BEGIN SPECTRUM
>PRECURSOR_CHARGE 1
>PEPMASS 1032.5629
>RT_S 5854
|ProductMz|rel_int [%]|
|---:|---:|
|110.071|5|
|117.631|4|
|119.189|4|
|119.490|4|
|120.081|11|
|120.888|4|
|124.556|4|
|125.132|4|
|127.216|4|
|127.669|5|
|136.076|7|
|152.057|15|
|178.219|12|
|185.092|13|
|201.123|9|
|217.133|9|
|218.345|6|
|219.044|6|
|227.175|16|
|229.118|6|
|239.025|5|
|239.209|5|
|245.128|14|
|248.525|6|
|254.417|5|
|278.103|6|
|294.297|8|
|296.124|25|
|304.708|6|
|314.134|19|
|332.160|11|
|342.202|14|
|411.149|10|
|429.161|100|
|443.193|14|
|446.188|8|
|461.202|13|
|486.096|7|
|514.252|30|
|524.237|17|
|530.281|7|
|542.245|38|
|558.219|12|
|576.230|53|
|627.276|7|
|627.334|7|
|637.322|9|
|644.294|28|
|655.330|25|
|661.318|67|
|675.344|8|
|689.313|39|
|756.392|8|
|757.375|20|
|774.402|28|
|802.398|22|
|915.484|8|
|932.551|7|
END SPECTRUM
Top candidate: FPSEDILLV
Match probability: 0.99
Share of listed intensity explained: 60%
Bond coverage: 7 of 8
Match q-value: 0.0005
Observed mass: 1031.556 Da
Interpreted peaks: 120.081 -> immonium F, 217.133 -> a2, 245.128 -> b2, 296.124 -> int. PSE-H2O, 314.134 -> int. PSE, 332.160 -> b3, 342.202 -> int. DIL, 429.161 -> int. PSED, 443.193 -> b4-H2O, 461.202 -> b4, 542.245 -> int. PSEDI, 558.219 -> b5-H2O, 576.230 -> b5, 655.330 -> int. PSEDIL, 661.318 -> a6, 689.313 -> b6, 774.402 -> a7, 802.398 -> b7, 915.484 -> b8

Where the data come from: Sample source (organism): Homo sapiens. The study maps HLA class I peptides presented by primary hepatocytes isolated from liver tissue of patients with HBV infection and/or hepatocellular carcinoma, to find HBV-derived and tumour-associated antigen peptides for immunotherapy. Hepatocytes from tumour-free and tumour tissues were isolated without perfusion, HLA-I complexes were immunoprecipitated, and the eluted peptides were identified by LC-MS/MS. Experimental condition: extract: HLA-I bound peptides (immunoprecipitation). The analysis was done without digesting the sample with a protease. Which instrument and fragmentation? Orbitrap Fusion Lumos and HCD.